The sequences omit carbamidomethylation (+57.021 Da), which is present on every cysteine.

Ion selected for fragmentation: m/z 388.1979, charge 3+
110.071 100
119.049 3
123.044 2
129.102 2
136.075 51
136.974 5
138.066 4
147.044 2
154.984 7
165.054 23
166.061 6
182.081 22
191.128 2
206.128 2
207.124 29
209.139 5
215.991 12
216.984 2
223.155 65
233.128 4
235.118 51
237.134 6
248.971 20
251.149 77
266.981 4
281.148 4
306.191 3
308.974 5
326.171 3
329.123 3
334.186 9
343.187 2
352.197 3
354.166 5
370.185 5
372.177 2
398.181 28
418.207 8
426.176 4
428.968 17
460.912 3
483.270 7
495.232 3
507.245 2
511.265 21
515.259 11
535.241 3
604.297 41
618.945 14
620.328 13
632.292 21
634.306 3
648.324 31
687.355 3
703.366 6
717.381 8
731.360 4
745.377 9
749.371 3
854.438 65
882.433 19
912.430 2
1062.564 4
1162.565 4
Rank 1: HLPYHPHVY
Confidence: 0.98
Chemical formula: C57H75N15O12
Calculated mass: 1161.5720 Da
Matched intensity: 74%
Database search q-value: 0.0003
Measured neutral mass: 1161.572 Da
Residues whose order the peaks leave open: H1-L2, P3-Y4
Peak assignments: 110.071 is H immonium, 251.149 is b2, 223.155 is a2, 854.438 is a7, 136.075 is Y immonium, 235.118 is internal-HP, 648.324 is b5, 207.124 is internal-HP-CO, 398.181 is internal-PYH, 182.081 is y1, 511.265 is b4, 632.292 is internal-PYHPH, 882.433 is b7, 620.328 is a5, 515.259 is y4, 745.377 is b6, 334.186 is internal-PHV, 418.207 is y3, 717.381 is a6, 483.270 is a4, 237.134 is internal-HV, 209.139 is internal-HV-CO, 731.360 is internal-PYHPHV, 281.148 is y2, 535.241 is internal-YHPH, 495.232 is internal-PYHP, 912.430 is y7, 372.177 is internal-HPH

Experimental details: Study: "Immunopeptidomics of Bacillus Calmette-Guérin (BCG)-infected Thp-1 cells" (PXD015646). Conditions of this sample: organism: Homo sapiens infected with Mycobacterium bovis BCG; strain: THP-1; material: macrophage-like cells (PMA-differentiated); treatment: infection with BCG-GFP; extract: HLA class I-bound peptides (W6/32 immunoprecipitation); fraction: pooled odd HPLC fractions. No protease was added before measurement. What were the spectra measured on? Orbitrap Fusion Lumos.